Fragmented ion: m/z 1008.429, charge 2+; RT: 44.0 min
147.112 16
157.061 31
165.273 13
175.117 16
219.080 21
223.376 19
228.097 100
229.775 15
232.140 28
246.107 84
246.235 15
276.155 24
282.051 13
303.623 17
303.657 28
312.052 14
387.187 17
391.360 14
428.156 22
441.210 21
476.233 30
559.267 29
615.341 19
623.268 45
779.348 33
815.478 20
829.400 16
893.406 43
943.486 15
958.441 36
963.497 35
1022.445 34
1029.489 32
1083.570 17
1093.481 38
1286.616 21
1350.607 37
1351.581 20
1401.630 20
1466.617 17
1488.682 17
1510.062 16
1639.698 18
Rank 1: SSAMSSDGSLAENGVM[+15.9949]AEEK (prob. 99%)
PTMs: oxidation on M16
Chemical formula: C78H130N22O36S2
Share of listed intensity explained: 61%
Bond coverage: 11 of 19
Species: Homo sapiens
Precursor neutral mass: 2014.843 Da
Order not fixed by the main ion series: S1-A3, S5-D7, G8-L10, G14-V15, A17-E18
Labelled peaks:
mz,ion
147.112,y1
157.061,b2-H2O
219.080,internal MS
228.097,b3-H2O
246.107,b3
276.155,y2
387.187,y3-H2O
476.233,y4
559.267,y5-CH4SO
623.268,y5
779.348,y7
829.400,y8-CH4SO
893.406,y8
958.441,y9-CH4SO
1022.445,y9
1093.481,y10
1286.616,y13-CH4SO
1350.607,y13
1488.682,y15-CH4SO
1639.698,y16

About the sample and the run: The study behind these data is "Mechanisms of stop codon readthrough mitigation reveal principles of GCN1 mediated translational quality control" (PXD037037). The study's record names Caenorhabditis elegans and Homo sapiens. Protease used: trypsin. The spectra come from Q Exactive HF, and fragmentation was by HCD.